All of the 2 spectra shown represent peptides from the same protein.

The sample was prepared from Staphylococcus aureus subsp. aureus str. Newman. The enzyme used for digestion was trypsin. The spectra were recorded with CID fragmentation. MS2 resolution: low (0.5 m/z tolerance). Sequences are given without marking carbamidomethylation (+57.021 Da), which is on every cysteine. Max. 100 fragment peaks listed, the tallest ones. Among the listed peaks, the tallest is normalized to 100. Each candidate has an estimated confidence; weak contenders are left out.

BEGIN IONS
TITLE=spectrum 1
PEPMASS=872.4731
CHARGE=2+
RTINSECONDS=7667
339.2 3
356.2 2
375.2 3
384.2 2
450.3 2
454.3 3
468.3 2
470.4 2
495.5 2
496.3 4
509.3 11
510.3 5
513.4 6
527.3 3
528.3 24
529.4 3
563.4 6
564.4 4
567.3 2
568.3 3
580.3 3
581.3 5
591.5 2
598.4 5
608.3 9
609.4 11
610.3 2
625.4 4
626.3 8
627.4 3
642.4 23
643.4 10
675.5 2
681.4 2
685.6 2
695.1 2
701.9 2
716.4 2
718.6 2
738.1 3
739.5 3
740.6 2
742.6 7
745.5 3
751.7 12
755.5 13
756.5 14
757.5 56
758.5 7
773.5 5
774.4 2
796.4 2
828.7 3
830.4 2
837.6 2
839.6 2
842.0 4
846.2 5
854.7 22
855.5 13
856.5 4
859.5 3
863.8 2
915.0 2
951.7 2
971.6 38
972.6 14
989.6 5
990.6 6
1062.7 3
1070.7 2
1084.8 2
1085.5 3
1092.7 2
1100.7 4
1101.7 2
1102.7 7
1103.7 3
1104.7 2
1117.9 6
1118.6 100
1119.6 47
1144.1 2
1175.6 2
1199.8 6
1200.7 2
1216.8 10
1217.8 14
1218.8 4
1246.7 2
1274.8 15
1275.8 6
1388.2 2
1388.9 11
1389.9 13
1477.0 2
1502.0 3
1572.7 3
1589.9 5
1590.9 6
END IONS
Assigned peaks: y4 (528.3); y5 +N (642.4); y8 +TDI (971.6); y9 +F (1118.6); y10 +V (1217.8); y11 +G (1274.8); y12 +N (1388.9); y12 2+ (695.1); y13 +I (1502.0); y13 2+ (751.7); b5 (527.3); b6 +V (626.3); b7 +F (773.5); b9 +TD (989.6); b10 +I (1102.7); b11 +N (1216.8); b14 +PYI (1589.9); y5-NH3 (625.4); y9-H2O (1100.7); b5-H2O (509.3); b6-H2O (608.3); b7-NH3 (756.5); b10-NH3 (1085.5); a6 (598.4); a7 (745.5); b6-NH3 or y10 2+ (609.4); y6 or b7-H2O (755.5); y4 M+1 (529.4); b6 M+1 (627.4); y5 M+1 (643.4); b7 M+1 (774.4); b10 M+1 (1103.7); y9 M+1 (1119.6); y10 M+1 (1218.8); y11 M+1 (1275.8); b14 M+1 (1590.9)
Peptide: ELINGVFTDINPYIK(+8.01), probability 0.99

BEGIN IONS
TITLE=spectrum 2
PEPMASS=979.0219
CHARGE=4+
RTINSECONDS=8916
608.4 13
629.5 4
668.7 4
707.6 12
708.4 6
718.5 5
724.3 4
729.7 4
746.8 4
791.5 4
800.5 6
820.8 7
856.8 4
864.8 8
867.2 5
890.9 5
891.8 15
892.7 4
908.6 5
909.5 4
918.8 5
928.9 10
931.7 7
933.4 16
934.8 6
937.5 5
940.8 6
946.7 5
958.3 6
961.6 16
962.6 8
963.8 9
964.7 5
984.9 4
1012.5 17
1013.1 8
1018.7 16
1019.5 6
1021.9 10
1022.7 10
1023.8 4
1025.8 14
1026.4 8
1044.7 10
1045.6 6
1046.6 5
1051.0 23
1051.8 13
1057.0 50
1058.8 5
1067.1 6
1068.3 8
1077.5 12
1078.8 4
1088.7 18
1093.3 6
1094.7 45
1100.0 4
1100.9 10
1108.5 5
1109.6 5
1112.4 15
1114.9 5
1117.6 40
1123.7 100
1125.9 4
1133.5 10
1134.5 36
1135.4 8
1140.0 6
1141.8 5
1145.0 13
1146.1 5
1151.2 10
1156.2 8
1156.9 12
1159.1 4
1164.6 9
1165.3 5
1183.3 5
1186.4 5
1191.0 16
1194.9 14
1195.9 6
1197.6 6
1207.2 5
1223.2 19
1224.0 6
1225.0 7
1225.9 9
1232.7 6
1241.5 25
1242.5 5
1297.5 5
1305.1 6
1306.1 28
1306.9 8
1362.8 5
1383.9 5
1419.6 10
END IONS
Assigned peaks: y10 (1225.9); y15 2+ (891.8); y18 2+ +EEL (1077.5); y19 2+ +N (1134.5); y20 2+ +I (1191.0); y21 2+ +T (1241.5); y22 2+ +E (1306.1); y24 2+ +NL (1419.6); y27 3+ +DTN (1057.0); y28 3+ +L (1094.7); y29 3+ +S (1123.7); y31 3+ +DV (1194.9); b22 2+ (1223.2); y17 2+ or y26-H2O 3+ (1012.5)
Peptide: ALFDVSLDTNNLETINEELTVINEAVK(+8.01)DK(+8.01)IEQLR(+10.01), probability 0.99

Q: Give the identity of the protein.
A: ATP synthase subunit delta (atpH, A6QIV0).

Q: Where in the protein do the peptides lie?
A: ALFDVSLDTNNLETINEELTVINEAVKDKIEQLR (11-44), ELINGVFTDINPYIK (59-73).

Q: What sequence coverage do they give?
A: 49 of 179 amino acid residues (27%).